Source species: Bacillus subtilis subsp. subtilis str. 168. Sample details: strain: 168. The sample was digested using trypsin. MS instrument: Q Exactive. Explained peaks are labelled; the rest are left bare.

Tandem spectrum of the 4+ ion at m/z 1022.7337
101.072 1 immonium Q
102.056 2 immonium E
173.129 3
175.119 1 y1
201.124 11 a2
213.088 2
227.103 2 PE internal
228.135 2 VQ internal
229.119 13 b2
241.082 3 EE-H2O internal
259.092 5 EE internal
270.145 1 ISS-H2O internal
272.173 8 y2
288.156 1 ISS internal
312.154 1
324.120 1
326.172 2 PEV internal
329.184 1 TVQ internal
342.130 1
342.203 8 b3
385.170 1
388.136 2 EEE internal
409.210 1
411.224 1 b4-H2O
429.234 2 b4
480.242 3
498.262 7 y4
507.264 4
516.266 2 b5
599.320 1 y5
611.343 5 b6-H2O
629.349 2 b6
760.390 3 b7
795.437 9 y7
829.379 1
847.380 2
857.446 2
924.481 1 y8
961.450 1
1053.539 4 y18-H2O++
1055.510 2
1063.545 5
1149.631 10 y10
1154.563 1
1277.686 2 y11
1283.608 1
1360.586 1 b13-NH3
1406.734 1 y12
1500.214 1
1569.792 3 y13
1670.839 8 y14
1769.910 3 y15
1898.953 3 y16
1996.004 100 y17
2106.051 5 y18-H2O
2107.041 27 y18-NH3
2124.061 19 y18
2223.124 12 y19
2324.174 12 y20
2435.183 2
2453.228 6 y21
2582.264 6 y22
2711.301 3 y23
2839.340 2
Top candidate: DLISSLMNSESAEEEETVQPEVTYEQPKEPVTPEPR
Confidence in the match: near certain, 99%
Lower-ranked matches: none in contention
Modifications: none; Calculated mass: 4086.9103 Da; Mass error: -1.1 ppm; Explained intensity: 89%; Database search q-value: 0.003; Protein: Flagellar motor switch phosphatase FliY (fliY, P24073); Neutral mass: 4086.906 Da